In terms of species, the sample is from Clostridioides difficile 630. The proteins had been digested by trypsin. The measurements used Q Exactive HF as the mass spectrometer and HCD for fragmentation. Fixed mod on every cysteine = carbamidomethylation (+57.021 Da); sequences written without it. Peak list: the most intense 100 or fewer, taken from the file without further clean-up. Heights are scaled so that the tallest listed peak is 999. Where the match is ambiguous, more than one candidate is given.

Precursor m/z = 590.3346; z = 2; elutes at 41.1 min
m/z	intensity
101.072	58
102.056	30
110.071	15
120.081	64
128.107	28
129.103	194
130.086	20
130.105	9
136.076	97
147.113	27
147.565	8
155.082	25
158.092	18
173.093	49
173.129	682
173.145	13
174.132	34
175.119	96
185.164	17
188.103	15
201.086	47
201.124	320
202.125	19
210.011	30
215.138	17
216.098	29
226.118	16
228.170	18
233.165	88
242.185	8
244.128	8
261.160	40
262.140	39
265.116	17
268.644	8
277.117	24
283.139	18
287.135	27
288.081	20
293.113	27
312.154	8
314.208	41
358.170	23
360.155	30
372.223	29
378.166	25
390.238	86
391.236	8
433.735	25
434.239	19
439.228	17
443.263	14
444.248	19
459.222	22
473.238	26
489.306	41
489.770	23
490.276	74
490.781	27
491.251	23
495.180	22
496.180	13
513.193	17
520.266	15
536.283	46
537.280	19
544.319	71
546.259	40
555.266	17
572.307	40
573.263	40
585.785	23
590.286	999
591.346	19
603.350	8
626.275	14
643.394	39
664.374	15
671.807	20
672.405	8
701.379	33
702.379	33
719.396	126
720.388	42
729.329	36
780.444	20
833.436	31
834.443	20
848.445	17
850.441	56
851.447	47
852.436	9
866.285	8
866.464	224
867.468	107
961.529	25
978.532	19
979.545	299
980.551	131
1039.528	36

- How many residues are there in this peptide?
  Residue count: 10.

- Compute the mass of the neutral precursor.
  Take the m/z, subtract 1.00728, multiply what remains by 2, and you get 1178.655 Da.

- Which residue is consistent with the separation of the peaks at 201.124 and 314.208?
  Spacing 113.084 -> leucine or isoleucine (L/I), residue mass 113.084.

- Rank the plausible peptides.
  TVLFETVKDK
Confidence in the match: firm, 99%

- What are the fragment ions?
  173.129 -> a2, 201.124 -> b2, 979.545 -> y8, 866.464 -> y7, 129.103 -> y1-H2O, 980.551 -> y8 isotope, 719.396 -> y6, 867.468 -> y7 isotope, 233.165 -> internal LF-CO, 390.238 -> y3, 490.276 -> y8^2, 120.081 -> imm F, 314.208 -> b3, 489.306 -> y4, 572.307 -> b5-H2O, 261.160 -> internal LF, 262.140 -> y2, 174.132 -> a2 isotope, 701.379 -> y6-H2O, 102.056 -> imm E, 360.155 -> internal FET-H2O, 372.223 -> y3-H2O, 490.781 -> y8^2 isotope, 147.113 -> y1, 378.166 -> internal FET, 961.529 -> y8-H2O, 433.735 -> y7^2, 277.117 -> internal FE, 491.251 -> internal LFET, 130.086 -> y1-NH3, 444.248 -> internal TVKD, 434.239 -> y7^2 isotope, 202.125 -> b2 isotope, 228.170 -> internal VK, 848.445 -> y7-H2O, 443.263 -> b4-H2O, 130.105 -> y1-H2O isotope, 244.128 -> y2-H2O

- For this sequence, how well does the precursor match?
  Theoretical m/z 590.3346; mass error 0.0 ppm.

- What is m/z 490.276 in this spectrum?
  m/z 490.276 is due to y8^2, that is, the last 8 residues (LFETVKDK), charge 2+.